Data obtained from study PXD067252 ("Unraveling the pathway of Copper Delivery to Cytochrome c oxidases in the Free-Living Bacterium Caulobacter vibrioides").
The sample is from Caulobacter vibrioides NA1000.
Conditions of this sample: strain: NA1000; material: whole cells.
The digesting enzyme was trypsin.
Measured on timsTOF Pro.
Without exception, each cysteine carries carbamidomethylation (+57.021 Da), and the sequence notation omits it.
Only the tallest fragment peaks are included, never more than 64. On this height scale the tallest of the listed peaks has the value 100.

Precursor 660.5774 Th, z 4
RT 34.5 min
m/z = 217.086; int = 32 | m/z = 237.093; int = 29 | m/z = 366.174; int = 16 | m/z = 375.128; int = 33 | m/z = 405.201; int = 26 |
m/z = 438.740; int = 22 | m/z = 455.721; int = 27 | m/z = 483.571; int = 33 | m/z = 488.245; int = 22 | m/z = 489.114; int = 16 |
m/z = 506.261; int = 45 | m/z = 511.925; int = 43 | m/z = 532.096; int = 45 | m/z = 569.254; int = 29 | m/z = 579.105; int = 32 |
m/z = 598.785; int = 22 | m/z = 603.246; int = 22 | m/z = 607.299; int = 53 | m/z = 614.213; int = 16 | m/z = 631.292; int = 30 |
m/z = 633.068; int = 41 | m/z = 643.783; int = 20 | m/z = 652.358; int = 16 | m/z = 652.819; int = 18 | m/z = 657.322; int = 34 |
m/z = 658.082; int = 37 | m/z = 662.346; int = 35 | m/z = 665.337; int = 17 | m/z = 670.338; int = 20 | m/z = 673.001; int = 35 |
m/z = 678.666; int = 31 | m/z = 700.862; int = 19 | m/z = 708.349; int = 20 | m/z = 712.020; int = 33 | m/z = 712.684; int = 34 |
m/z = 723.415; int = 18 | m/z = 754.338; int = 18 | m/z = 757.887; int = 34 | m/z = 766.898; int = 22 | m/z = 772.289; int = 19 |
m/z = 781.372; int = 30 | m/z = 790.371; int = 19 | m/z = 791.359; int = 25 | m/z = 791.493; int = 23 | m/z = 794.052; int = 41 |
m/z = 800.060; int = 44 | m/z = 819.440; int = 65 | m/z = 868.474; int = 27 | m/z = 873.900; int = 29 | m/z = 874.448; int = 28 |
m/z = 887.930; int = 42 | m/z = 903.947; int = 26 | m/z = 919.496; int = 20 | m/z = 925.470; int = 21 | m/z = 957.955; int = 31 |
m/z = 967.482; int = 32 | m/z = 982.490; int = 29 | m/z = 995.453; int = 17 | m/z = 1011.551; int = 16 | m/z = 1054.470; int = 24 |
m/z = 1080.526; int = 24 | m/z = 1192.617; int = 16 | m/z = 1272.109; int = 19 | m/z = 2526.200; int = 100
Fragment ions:
* 405.201 = y3
* 506.261 = y4
* 607.299 = y5
* 708.349 = y6
* 1192.617 = y11
* 665.337 = y12 2+
* 700.862 = y13 2+
* 2526.200 = y22
* 791.359 = b6
* 995.453 = b8
* 873.900 = b15 2+
* 712.020 = b19 3+
* 488.245 = y4-H2O
* 957.955 = b17-NH3 2+
* 366.174 = int HID
Match: IEDYRNFGIMAHIDAGKTTTTER (99%)
Modified residues: none
Monoisotopic mass: 2638.2809 Da
Matched intensity: 25%
Bond coverage: 11 of 22
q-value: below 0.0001
Protein: Elongation factor G (fusA, B8H414)
Residues: 7-29
Measured neutral mass: 2638.280 Da
Stretches of unproven order: E2-N6, F7-G8, I9-M10, I13-A15, G16-K17, T21-R23